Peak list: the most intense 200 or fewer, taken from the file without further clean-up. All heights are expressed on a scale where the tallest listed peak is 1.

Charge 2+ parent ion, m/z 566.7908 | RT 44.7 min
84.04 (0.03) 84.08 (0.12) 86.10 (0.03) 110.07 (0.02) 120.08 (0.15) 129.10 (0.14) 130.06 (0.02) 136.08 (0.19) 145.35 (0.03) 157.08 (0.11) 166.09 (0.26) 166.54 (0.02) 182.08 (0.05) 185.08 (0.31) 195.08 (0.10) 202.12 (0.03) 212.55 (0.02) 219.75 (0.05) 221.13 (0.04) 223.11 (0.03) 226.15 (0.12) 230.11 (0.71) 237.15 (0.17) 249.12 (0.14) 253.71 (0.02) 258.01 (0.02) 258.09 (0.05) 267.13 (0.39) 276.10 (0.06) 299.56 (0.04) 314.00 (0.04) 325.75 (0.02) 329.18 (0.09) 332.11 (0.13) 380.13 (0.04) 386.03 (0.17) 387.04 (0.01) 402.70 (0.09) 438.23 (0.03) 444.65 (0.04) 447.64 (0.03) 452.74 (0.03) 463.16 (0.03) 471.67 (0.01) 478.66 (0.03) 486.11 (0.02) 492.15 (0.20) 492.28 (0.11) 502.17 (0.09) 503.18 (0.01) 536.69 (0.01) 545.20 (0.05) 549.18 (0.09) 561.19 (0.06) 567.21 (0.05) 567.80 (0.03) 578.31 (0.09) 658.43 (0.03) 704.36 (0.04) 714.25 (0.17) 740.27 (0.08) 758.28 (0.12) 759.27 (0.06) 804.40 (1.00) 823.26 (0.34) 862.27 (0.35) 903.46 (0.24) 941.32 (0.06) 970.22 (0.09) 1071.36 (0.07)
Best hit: TQVPEQRQF
Confidence: 90%
Other candidates: none
Mass error: -0.2 ppm | Cleavages seen: 4 of 8 | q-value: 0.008 | Protein: E3 ubiquitin-protein ligase UBR2 (UBR2, Q8IWV8) | Location: 1097-1105 | Residues whose order the peaks leave open: T1-Q2, P4-E5, Q6-Q8
Fragment annotation:
| m/z | ion |
|---|---|
| 84.04 | immonium E-H2O |
| 120.08 | immonium F |
| 166.09 | y1+ |
| 202.12 | a2+ |
| 230.11 | b2+ |
| 329.18 | b3+ |
| 402.70 | y6++ |
| 578.31 | y4+ |
| 804.40 | y6+ |
| 903.46 | y7+ |

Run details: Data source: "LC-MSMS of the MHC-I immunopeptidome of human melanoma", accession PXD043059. The sample originates from Homo sapiens. The sample: extract: MHC class I immunoprecipitated peptides. Digestion: none; peptides measured without protease treatment. MS/MS acquired on orbitrap.